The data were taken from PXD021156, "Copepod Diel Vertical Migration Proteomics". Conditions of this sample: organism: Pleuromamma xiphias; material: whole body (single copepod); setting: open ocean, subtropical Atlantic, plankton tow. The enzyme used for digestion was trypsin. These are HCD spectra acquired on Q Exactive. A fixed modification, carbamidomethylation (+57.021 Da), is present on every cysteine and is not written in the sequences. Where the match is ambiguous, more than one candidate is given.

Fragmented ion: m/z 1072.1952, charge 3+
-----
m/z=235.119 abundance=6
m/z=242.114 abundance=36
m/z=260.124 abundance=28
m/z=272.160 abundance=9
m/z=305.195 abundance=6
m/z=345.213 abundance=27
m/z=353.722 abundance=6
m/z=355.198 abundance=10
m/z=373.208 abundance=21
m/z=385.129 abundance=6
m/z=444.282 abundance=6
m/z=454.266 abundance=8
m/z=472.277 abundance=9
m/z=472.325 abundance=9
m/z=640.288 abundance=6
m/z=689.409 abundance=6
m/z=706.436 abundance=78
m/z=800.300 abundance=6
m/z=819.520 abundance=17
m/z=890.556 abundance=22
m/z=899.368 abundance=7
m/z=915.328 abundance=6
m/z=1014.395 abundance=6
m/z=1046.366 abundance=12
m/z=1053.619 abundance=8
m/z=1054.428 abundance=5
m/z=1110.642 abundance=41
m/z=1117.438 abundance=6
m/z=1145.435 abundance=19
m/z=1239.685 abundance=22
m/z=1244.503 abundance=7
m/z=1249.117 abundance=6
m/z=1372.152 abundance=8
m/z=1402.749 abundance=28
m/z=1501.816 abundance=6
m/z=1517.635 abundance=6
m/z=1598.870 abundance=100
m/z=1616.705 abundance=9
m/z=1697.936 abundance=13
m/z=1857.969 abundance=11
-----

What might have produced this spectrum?
TTGLVCDSGDGVSHMVPVYEGYALPHAILR
Posterior probability: 0.99

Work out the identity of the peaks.
y_4 (472.325); y_5^2 (305.195); y_6 (706.436); y_6^2 (353.722); y_7 (819.520); y_8 (890.556); y_9 (1053.619); y_10 (1110.642); y_11 (1239.685); y_12 (1402.749); y_13 (1501.816); y_14 (1598.870); y_15 (1697.936); b_3 (260.124); b_4 (373.208); b_5 (472.277); b_15 (1517.635); b_16 (1616.705); y_6-NH3 (689.409); b_3-H2O (242.114); b_4-H2O (355.198); b_5-H2O (454.266); a_4 (345.213); a_5 (444.282); PH internal (235.119); TGL internal (272.160)

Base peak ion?
At m/z 1598.870 the ion is y_14, which denotes the last 14 residues (PVYEGYALPHAILR), charge 1+.

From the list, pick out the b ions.
b3, b4, b5, b15 and b16.